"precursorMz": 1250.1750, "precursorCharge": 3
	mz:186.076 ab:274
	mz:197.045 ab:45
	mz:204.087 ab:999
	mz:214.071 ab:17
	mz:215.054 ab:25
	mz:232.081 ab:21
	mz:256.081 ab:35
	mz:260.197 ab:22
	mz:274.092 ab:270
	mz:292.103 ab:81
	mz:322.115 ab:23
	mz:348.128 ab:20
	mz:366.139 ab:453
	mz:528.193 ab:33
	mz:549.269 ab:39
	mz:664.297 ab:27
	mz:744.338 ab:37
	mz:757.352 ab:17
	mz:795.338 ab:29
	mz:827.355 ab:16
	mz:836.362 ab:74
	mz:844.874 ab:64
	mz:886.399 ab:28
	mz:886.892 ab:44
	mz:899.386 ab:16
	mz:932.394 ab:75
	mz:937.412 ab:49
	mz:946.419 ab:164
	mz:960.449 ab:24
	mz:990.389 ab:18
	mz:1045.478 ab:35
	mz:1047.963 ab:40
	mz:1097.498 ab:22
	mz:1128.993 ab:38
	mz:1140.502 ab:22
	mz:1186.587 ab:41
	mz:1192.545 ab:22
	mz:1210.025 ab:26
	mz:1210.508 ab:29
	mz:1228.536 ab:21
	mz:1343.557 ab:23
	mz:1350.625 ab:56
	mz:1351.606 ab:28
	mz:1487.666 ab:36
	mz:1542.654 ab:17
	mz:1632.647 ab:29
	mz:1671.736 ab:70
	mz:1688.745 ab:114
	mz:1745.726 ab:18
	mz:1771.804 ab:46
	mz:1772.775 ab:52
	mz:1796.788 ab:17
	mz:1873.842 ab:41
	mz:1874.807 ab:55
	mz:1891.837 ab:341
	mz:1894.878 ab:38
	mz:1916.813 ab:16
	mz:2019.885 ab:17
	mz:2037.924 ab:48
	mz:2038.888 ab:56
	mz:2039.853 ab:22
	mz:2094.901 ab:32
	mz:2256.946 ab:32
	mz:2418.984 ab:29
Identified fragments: y2 +IK (260.197) | y4 +C(+57.02)E (549.269) | y5 +D (664.297) | y6 +M (795.338) | y7 +H (932.394) | y8 +L (1045.478) | y9 +F (1192.545) | y11 +TG (1350.625) | y12 +H (1487.666) | y12++ (744.338) | b7 (757.352) | b10 +HMD (1140.502) | b13 +C(+57.02)EI (1542.654) | b3-NH3 (322.115) | oxonium HexNAc-H2O (186.076) | oxonium HexNAc (204.087) | oxonium NeuAc-H2O (274.092) | oxonium NeuAc (292.103) | oxonium HexHexNAc (366.139) | oxonium Hex2HexNAc (528.193) | Y0++ (844.874) | Y1++ (946.419) | Y2++ (1047.963) | Y3++ (1128.993) | Y4++ (1210.025) | Y0 (1688.745) | Y1 (1891.837) | Y2 (2094.901) | Y3 (2256.946) | Y4 (2418.984)
Top candidate: SNHTGFLHMDC(+57.02)EIK plus an N-glycan near 2060 Da; its composition is open, 90%
Precursor neutral mass: 3747.503 Da

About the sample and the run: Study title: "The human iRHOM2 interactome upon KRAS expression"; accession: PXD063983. The sample was obtained from Homo sapiens. The sample: material: cells (anti-HA immunoprecipitate); genotype: HA-iRhom2 wild type; treatment: KRAS G12V expression; medium: DMEM high glucose with 10% FBS; extract: anti-HA pull-down, on-bead tryptic digest. Digested with trypsin. The instrument in this experiment was Q Exactive; ions were fragmented by HCD.